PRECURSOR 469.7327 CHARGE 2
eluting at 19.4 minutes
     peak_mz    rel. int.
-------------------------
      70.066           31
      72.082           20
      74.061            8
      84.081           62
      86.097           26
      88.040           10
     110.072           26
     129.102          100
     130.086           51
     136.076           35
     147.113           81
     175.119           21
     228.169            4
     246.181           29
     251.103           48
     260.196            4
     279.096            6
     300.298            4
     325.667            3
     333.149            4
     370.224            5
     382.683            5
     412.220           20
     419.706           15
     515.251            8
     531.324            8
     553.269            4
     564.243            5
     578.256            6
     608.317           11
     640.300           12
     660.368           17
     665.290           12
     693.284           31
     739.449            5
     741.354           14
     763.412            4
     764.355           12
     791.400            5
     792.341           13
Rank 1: DYEREVK 99%
Calculated monoisotopic mass: 937.4505 Da; Intensity explained: 69%; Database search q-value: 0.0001; Species: Mus musculus; Precursor neutral mass: 937.451 Da; Order not fixed by the main ion series: none
Ions assigned:
y1	147.113
y2	246.181
y4	531.324
y5	660.368
y6(2+)	412.220
b2	279.096
b4	564.243
b5	693.284
y1-H2O	129.102
y1-NH3	130.086
y2-H2O	228.169
a1	88.040
a2	251.103
a5	665.290
internal YERE	578.256
Imm-V	72.082
Imm-K-NH3	84.081
Imm-Y	136.076

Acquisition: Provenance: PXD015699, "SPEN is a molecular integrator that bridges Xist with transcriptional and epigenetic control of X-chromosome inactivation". The sample comes from Mus musculus. Sample conditions: material: nuclear extract; extract: GFP-trap immunoprecipitate. Protein cleavage by trypsin. Run on Q Exactive HF-X, fragmented with HCD.